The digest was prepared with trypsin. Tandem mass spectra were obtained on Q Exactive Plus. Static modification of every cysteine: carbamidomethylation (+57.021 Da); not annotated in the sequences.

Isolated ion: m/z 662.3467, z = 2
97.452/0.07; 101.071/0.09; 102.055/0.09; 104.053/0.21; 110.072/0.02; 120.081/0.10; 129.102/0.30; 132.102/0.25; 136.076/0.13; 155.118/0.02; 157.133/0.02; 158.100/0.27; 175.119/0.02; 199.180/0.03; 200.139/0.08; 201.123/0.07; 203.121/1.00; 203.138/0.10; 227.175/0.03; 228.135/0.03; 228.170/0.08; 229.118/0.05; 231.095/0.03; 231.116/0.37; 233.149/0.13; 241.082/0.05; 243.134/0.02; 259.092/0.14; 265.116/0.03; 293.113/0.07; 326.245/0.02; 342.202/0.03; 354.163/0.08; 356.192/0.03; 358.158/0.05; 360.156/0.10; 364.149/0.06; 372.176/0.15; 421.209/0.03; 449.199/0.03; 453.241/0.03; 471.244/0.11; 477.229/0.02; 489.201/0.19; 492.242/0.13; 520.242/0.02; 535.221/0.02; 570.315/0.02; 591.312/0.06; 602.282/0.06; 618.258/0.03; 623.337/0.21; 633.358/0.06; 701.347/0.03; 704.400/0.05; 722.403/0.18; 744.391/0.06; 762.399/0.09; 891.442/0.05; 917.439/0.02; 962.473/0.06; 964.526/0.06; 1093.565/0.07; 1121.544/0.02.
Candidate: MVEEIVKYEAL, 0.99
Modifications: none
Calculated mass: 1322.6792 Da
Error: -0.3 ppm
Matched intensity: 70%
Specificity: one end was not made by the enzyme
Interpreted peaks:
102.055 immonium E
104.053 immonium M
132.102 y1
136.076 immonium Y
201.123 int. VE-CO
203.121 a2
203.138 y2
228.170 int. VK
229.118 int. VE
231.095 int. EE-CO
231.116 b2
241.082 int. EE-H2O
243.134 int. EI
259.092 int. EE
265.116 int. YE-CO
293.113 int. YE
342.202 int. EIV
354.163 int. EEI-H2O
358.158 int. VEE
360.156 b3
364.149 int. YEA
372.176 int. EEI
471.244 int. VEEI
477.229 y4-H2O
489.201 b4
492.242 int. KYEA
602.282 b5
623.337 y5
701.347 b6
704.400 y6-H2O
722.403 y6
964.526 y8
1093.565 y9
1121.544 b9